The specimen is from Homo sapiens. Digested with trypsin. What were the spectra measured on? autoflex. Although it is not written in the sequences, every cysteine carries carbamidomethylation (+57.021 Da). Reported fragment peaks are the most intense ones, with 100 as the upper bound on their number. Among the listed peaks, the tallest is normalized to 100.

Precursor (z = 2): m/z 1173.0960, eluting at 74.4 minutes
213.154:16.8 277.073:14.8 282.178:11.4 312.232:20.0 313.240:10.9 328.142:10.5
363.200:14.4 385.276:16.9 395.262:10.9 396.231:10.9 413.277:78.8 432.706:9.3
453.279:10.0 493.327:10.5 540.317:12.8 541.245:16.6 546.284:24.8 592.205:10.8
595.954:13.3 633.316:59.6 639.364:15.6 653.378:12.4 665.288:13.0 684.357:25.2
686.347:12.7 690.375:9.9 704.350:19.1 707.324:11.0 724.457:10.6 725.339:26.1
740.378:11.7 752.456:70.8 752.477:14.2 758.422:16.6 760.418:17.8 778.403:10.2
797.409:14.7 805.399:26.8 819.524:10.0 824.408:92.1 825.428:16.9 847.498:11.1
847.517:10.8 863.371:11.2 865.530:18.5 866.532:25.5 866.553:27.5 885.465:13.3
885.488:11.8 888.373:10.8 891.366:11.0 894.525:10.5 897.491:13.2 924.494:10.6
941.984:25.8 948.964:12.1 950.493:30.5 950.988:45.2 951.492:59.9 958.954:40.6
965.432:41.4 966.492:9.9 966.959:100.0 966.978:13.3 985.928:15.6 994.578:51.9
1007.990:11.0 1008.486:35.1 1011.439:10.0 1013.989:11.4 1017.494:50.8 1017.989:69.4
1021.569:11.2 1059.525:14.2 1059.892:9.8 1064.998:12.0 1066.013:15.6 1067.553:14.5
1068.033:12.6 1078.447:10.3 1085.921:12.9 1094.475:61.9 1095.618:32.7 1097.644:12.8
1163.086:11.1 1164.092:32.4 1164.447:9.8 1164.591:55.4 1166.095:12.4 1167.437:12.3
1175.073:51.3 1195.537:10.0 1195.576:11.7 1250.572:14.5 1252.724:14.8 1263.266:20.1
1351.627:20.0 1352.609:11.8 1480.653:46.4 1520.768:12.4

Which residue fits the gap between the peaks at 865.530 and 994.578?
A difference of 129.048 is observed; it matches glutamate (E), residue mass 129.043.

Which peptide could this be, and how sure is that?
VLVTPELLETGVECTASNDLGK, probability 0.99

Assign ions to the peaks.
966.959: y18++ | 413.277: b4 | 752.456: b7 | 1017.989: y19++ isotope | 1094.475: y10 | 633.316: y6 | 1164.591: precursor-NH3++ | 994.578: b9 | 1017.494: y19++ | 1480.653: y14 | 965.432: y9 | 1008.486: y19-H2O++ | 1095.618: b10 | 1164.092: precursor-H2O++ | 805.399: y8 | 546.284: y5 | 312.232: b3 | 1351.627: y13 | 704.350: y7 | 865.530: b8 | 639.364: b6 | 1250.572: y12 | 686.347: y7-H2O | 395.262: b4-H2O | 847.517: b8-H2O | 724.457: a7

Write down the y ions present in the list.
y5, y6, y7, y8, y9, y10, y12, y13, y14, y18 and y19.

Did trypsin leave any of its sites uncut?
Zero missed sites.